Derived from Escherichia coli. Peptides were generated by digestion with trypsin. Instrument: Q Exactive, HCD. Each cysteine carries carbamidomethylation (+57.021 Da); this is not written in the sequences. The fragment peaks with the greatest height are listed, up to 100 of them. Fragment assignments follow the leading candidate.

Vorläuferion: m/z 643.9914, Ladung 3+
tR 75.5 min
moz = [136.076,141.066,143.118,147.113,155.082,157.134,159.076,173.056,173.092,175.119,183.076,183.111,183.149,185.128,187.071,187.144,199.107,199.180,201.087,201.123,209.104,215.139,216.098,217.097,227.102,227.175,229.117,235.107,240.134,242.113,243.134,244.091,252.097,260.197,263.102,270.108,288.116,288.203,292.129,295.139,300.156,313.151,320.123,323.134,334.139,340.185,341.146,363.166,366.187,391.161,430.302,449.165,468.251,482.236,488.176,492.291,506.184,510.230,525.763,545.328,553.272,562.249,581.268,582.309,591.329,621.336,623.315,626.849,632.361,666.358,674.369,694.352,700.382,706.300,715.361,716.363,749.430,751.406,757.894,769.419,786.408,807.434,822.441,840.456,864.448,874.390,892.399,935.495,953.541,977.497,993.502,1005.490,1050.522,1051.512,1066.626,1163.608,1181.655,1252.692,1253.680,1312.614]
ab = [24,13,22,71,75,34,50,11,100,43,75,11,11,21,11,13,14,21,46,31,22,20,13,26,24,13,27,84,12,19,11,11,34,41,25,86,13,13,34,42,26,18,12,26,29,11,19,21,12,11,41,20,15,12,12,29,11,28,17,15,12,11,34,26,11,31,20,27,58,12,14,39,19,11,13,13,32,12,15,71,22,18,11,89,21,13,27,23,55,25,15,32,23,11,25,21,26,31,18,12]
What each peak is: 147.113 = y1, 260.197 = y2, 187.144 = y3(2+), 430.302 = y4, 545.328 = y5, 632.361 = y6, 769.419 = y7, 840.456 = y8, 953.541 = y9, 1066.626 = y10, 1181.655 = y11, 591.329 = y11(2+), 1252.692 = y12, 626.849 = y12(2+), 700.382 = y13(2+), 757.894 = y14(2+), 786.408 = y15(2+), 201.087 = b2, 288.116 = b3, 751.406 = y7-18, 822.441 = y8-18, 183.076 = b2-18, 270.108 = b3-18, 341.146 = b4-18, 173.092 = a2, 216.098 = SAG internal, 244.091 = AGN(deam) internal, 300.156 = ADL internal, 320.123 = GN(deam)F internal, 334.139 = N(deam)FA internal, 391.161 = AGN(deam)F internal, 449.165 = N(deam)FAD internal
Possible sequences: {"EASAGN(deam)FADLLAHSDGLIK": 0.99}
Elemental formula: C84H132N22O30
Calculated mass: 1928.9480 Da
Explained intensity: 42%
From protein: Glutaredoxin 2 (grxB, P0AC61)
Measured neutral mass: 1928.952 Da
Residues the ladder does not order: E1-A2